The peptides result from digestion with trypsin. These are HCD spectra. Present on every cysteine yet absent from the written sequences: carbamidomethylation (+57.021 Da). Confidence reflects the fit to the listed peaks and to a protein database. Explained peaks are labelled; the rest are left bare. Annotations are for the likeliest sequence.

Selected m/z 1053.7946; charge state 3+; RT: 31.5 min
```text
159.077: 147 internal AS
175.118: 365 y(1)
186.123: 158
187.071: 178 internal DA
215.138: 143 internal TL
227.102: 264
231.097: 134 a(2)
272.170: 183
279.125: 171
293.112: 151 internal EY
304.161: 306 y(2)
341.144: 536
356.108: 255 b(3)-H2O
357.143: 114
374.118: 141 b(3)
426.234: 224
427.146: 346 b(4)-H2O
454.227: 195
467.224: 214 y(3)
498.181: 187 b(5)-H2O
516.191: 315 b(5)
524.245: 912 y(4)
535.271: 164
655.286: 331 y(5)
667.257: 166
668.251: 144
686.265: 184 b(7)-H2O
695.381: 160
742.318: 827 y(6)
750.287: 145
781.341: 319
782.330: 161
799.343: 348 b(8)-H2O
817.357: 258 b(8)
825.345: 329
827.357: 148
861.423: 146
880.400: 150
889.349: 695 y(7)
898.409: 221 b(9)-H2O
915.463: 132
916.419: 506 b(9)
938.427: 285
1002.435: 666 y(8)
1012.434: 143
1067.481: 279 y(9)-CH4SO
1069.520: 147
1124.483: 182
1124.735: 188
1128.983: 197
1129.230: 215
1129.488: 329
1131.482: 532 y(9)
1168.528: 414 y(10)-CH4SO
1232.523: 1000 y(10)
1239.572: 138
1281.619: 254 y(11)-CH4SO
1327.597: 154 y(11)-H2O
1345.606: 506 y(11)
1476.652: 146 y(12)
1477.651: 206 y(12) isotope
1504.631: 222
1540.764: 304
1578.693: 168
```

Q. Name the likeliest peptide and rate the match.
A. EEDAASTLVTGSEYETMLTEIM[Oxidation]SMGYER
ID confidence: confident, 99%

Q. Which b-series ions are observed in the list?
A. b3, b5, b8 and b9.

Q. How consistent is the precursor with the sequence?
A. Calc. m/z 1053.7945, error +0.1 ppm.

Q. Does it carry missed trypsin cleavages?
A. No.